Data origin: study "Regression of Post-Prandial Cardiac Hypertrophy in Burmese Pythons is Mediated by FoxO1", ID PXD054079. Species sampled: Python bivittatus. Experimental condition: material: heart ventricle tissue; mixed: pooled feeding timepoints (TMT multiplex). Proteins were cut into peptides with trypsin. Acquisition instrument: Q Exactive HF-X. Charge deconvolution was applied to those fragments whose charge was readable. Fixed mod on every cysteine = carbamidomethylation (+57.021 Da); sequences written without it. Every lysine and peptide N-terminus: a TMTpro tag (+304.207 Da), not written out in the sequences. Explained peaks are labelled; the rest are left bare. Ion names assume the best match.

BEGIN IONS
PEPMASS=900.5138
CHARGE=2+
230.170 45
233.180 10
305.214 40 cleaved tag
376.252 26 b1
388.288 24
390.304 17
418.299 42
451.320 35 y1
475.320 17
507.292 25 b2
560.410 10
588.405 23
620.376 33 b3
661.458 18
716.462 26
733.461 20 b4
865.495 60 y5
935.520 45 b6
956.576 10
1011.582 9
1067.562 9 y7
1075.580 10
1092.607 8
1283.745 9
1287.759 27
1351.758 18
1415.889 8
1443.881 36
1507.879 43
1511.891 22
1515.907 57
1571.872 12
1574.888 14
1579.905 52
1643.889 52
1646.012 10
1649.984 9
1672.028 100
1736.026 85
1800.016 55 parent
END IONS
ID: AMLISDPTTDK (90%)
Mods: only the fixed ones | Chemical formula: C66[13C]14H136N14[15N]4O25S | Theoretical neutral mass: 1798.9996 Da | Precursor mass error: +7.5 ppm | Share of listed intensity explained: 30% | Bond coverage: 6 of 10 | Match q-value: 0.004 | Protein: Insulin-degrading enzyme (IDE, A0A9F5J2X2) | Residues: 34-44